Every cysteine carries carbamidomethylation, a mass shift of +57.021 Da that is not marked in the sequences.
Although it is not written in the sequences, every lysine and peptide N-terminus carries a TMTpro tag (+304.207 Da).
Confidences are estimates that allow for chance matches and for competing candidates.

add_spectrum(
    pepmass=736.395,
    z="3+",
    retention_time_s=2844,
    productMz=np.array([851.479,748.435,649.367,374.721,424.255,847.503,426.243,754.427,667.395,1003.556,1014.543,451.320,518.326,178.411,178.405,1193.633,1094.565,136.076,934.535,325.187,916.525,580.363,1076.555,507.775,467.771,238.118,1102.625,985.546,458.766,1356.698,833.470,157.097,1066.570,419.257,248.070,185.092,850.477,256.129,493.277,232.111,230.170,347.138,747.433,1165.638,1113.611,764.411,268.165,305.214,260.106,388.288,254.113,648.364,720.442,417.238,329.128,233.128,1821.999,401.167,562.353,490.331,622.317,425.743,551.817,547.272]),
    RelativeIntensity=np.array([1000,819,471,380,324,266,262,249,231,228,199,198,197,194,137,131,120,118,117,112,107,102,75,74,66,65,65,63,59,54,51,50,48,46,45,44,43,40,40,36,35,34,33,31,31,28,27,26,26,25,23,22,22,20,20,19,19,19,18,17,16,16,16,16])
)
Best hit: NVMVVSCVYPSSEK - 0.99
Elemental formula: C84[13C]14H161N19[15N]4O29S2; Backbone bonds with an ion: 13 of 13; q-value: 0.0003; Protein: Serine/threonine-protein phosphatase 4 regulatory subunit 2 (PPP4R2, Q9NY27); Residues: 128-141; Precursor neutral mass: 2206.163 Da; Residues the ladder does not order: none
Labelled peaks: immonium Y 136.076 | PS-CO internal 157.097 | PS internal 185.092 | CV-CO internal 232.111 | SC internal 248.070 | CV internal 260.106 | tag ion 305.214 | VSC-H2O internal 329.128 | VSC internal 347.138 | PSSE internal 401.167 | y(5)-H2O^2+ 417.238 | b(1) 419.257 | y(5)^2+ 426.243 | y(1) 451.320 | a(2) 490.331 | y(6)^2+ 507.775 | b(2) 518.326 | y(2)-H2O 562.353 | y(2) 580.363 | b(3) 649.367 | y(3) 667.395 | a(4) 720.442 | b(4) 748.435 | y(4) 754.427 | y(5)-H2O 833.470 | b(5) 847.503 | y(5) 851.479 | b(6)-H2O 916.525 | b(6) 934.535 | y(6) 1014.543 | a(7) 1066.570 | b(7)-H2O 1076.555 | b(7) 1094.565 | y(7) 1113.611 | a(8) 1165.638 | b(8) 1193.633 | b(9) 1356.698

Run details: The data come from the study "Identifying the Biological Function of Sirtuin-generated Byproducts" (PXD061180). The sample is from Homo sapiens. Sample conditions: strain: HCT116; material: cell lysate; extract: soluble fraction after 48-58 °C heat gradient; multiplexed treatments: water control, O-acetyl-ADP-ribose, ADP-ribose, nicotinamide, NAD, AMP (1 mM each). The protease here was trypsin. Note that the data were acquired on Orbitrap Fusion Lumos with HCD fragmentation.